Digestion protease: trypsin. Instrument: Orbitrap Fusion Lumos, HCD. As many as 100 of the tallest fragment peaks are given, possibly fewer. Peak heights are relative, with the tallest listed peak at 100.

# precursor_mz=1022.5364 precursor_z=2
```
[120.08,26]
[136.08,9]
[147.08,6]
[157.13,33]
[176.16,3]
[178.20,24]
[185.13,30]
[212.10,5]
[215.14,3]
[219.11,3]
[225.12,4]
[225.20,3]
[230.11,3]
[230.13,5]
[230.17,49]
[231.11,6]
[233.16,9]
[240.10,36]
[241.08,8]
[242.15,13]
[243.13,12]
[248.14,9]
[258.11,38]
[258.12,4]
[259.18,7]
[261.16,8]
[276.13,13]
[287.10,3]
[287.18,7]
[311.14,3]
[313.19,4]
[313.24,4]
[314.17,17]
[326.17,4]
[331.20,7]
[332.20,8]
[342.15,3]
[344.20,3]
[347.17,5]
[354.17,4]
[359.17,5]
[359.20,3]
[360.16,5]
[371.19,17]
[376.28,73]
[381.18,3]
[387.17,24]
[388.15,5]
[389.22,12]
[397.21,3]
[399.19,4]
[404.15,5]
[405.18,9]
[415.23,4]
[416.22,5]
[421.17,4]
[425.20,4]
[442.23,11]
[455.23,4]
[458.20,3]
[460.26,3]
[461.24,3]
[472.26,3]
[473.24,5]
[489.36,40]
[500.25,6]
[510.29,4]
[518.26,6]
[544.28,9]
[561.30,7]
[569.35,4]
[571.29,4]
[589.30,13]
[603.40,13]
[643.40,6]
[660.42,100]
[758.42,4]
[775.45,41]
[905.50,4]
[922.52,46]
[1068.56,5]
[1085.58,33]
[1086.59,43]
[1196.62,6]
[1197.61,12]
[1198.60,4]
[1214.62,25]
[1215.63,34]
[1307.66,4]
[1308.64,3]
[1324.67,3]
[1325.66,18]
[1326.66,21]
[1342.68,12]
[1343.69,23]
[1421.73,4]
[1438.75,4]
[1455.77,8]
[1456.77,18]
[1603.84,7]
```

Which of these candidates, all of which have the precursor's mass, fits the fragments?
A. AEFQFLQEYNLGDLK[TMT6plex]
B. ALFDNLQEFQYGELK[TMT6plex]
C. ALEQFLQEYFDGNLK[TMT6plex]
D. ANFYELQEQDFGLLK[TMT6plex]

Answer: C

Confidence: 99%
What each peak is: 660.42 (y4); 376.28 (y1); 230.17 (tag ion); 922.52 (y6); 1086.59 (y7 isotope); 775.45 (y5); 489.36 (y2); 258.11 (int EQ); 240.10 (int EQ-18); 1215.63 (y8 isotope); 157.13 (a2); 1085.58 (y7); 185.13 (b2); 120.08 (imm F); 1214.62 (y8); 387.17 (int EQF-18); 1326.66 (y9-17 isotope); 1325.66 (y9-17); 314.17 (b3); 371.19 (int LEQ); 589.30 (b5); 603.40 (y3); 276.13 (int QF); 242.15 (int LQ); 389.22 (int QFL); 243.13 (int LE); 1342.68 (y9); 442.23 (b4); 136.08 (imm Y); 405.18 (int EQF); 248.14 (int QF-28); 233.16 (int FL-28); 1455.77 (y10); 261.16 (int FL); 561.30 (a5); 518.26 (int LEQF); 1196.62 (y8-18); 643.40 (y4-17); 1068.56 (y7-17); 421.17 (int QEY); 1438.75 (y10-17); 758.42 (y5-17); 225.12 (int LE-18); 571.29 (b5-18); 425.20 (b4-17); 230.11 (int EQ-28); 1324.67 (y9-18); 215.14 (int LE-28); 287.10 (int DGN); 311.14 (int YF)